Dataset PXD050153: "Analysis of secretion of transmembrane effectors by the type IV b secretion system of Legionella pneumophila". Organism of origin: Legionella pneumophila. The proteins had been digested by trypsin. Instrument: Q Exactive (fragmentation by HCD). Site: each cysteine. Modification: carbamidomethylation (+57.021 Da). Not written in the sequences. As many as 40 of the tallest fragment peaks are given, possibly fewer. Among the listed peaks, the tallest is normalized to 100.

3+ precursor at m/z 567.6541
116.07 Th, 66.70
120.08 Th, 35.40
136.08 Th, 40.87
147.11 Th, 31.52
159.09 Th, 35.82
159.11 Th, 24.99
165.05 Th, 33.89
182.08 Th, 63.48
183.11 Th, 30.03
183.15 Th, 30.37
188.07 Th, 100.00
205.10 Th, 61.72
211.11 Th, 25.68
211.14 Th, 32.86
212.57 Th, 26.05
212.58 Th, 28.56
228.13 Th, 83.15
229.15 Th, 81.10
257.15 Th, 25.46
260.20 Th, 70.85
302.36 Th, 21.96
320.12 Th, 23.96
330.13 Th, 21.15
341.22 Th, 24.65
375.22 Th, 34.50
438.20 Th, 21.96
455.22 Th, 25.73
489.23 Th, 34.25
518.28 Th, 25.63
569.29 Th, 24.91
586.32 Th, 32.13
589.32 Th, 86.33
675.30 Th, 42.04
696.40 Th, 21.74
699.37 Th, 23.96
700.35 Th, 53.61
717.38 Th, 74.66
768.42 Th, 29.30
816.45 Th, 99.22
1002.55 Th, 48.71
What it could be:
  LNSGTIISVVQAE[Methyl]DLK, probable, 90%
Precursor error: +2.9 ppm; Explained intensity: 47%; Bond coverage: 10 of 15; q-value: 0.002; Protein match: Uncharacterized protein (C3928_07205, A0A0C9MJM3); Protein positions: 91-106; Organism: Legionella pneumophila; Precursor neutral mass: 1699.940 Da; Stretches of unproven order: L1-N2, S3-I6, S8-V9
Ion assignments: 147.11: y1 +K, 260.20: y2 +L, 375.22: y3 +D, 518.28: y4 +E[Methyl], 589.32: y5 +A, 717.38: y6 +Q, 816.45: y7 +V, 1002.55: y9 +SV, 228.13: b2 +LN, 586.32: b6, 699.37: y6-H2O, 700.35: y6-NH3, 211.11: b2-NH3, 455.22: b5-H2O, 569.29: b6-NH3, 768.42: b8-H2O, 330.13: AE[Methyl]D internal